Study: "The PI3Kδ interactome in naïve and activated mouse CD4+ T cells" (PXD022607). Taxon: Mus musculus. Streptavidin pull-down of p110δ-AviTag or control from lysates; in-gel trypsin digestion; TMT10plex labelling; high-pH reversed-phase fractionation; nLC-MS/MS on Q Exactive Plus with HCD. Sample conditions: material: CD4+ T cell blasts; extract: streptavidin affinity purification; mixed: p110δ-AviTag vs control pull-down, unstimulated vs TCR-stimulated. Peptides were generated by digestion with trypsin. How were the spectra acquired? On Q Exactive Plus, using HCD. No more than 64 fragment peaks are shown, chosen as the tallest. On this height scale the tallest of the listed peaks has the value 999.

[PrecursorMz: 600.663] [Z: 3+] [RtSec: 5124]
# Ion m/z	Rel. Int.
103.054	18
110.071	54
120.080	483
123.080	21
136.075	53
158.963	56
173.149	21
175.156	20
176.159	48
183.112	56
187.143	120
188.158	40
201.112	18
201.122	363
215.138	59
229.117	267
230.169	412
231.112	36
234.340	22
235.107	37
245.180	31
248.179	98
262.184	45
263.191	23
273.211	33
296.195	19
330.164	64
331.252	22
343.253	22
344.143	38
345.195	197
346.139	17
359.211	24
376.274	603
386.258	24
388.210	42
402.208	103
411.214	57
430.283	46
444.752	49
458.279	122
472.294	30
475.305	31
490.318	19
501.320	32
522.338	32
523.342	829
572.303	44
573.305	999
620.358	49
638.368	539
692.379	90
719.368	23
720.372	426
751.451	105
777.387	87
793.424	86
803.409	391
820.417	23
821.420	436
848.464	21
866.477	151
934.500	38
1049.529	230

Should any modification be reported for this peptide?
Yes. Mods: a TMT 6/10/11-plex tag on the N-terminus and a TMT 6/10/11-plex tag on K11.

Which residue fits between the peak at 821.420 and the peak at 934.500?
Between the peaks lies a gap of 113.080, matching leucine or isoleucine (L/I), for which the residue mass is 113.084.

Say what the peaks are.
[(376.274, "y1 +K(tmt)"), (523.342, "y2 +F"), (638.368, "y3 +D"), (751.451, "y4 +L"), (866.477, "y5 +D"), (345.195, "b1 +(tmt)-D"), (458.279, "b2 +L"), (573.305, "b3 +D"), (720.372, "b4 +F"), (821.420, "b5 +T"), (934.500, "b6 +I"), (1049.529, "b7 +D"), (620.358, "y3-H2O"), (848.464, "y5-H2O"), (803.409, "b5-H2O"), (430.283, "a2"), (692.379, "a4"), (793.424, "a5"), (187.143, "int(TI-CO)"), (201.122, "int(LD-CO)"), (215.138, "int(TI)"), (229.117, "int(LD)"), (330.164, "int(TID)"), (344.143, "int(DLD)"), (120.080, "imm. F"), (230.169, "cleaved tag")]

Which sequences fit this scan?
(tmt)-DLDFTIDLDFK(tmt) (confident, 99%)